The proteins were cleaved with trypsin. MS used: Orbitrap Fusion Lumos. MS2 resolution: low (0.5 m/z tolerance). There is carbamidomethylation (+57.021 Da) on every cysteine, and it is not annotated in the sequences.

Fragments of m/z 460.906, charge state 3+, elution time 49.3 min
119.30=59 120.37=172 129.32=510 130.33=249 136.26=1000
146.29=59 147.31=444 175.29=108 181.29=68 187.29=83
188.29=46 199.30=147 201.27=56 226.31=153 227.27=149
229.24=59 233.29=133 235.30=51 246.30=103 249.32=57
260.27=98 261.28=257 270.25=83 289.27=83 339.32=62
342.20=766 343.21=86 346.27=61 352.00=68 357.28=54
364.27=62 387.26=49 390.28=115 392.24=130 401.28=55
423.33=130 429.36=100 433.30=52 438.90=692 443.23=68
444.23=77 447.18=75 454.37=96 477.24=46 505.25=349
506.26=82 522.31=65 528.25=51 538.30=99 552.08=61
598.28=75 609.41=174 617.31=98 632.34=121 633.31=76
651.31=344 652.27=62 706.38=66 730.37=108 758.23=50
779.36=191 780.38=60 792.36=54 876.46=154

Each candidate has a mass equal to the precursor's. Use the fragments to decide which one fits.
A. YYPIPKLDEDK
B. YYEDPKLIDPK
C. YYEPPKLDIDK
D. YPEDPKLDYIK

Choice D (YPEDPKLDYIK). How many b and y ions does each candidate match? 5 for A, 5 for B, 5 for C and 15 for D.

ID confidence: almost certain
Interpreted peaks:
147.31: y1
260.27: y2
423.33: y3
538.30: y4
651.31: y5
779.36: y6
876.46: y7
438.90: y7^2+
261.28: b2
505.25: b4
730.37: b6
129.32: y1-18
233.29: a2
390.28: b3 or y6^2+
136.26: Y immonium
506.26: b4 13C
652.27: y5 13C
780.38: y6 13C